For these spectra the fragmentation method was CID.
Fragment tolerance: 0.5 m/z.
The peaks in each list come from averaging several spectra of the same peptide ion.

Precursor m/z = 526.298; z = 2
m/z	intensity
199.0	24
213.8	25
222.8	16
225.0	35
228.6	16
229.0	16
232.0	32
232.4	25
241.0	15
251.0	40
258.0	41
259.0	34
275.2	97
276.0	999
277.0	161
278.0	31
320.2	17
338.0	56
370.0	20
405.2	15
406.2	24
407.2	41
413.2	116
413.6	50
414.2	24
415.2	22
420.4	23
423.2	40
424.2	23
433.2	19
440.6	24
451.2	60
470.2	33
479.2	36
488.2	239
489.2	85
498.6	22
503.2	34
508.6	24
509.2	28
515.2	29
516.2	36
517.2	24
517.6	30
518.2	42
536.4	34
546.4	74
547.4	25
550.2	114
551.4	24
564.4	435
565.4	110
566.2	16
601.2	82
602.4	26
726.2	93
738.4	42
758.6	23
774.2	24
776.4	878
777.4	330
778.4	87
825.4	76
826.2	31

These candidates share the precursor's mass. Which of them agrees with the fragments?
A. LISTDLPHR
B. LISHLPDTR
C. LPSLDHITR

B, that is, LISHLPDTR. Matched b and y ions per candidate: 6 for A, 11 for B and 3 for C.

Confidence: very strong
Peak labels:
276.0 y2
413.2 y7²⁺
423.2 a4
433.2 b4-H2O
451.2 b4
470.2 y4-H2O
488.2 y4
489.2 y4 13C
546.4 b5-H2O
547.4 b5-H2O 13C
564.4 b5
565.4 b5 13C
601.2 y5
738.4 y6
776.4 b7
777.4 b7 13C
825.4 y7